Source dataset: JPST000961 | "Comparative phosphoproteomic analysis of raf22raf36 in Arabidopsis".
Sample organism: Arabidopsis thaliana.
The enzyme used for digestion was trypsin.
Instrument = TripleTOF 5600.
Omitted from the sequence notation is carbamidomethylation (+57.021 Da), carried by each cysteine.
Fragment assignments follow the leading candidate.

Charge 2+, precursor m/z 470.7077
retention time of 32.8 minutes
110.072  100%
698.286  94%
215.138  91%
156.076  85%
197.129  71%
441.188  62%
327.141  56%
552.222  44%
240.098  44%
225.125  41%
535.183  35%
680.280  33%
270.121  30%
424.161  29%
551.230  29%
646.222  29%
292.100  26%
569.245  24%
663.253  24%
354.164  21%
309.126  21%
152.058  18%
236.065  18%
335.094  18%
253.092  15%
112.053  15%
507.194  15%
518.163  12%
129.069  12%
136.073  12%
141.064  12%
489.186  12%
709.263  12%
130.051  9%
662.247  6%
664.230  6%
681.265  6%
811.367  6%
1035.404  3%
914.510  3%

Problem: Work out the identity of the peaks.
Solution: 156.08 (y1 +H), 270.12 (y2 +N), 327.14 (y3 +G), 441.19 (y4 +N), 569.25 (y5 +Q), 698.29 (y6 +E), 811.37 (y7 +L), 253.09 (y2-NH3), 424.16 (y4-NH3), 552.22 (y5-NH3), 680.28 (y6-H2O), 681.27 (y6-NH3), 225.13 (b2-H2O), 354.16 (b3-H2O), 215.14 (a2), 110.07 (H immonium)

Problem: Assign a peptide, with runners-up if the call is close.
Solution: ELEQNGNH - 99%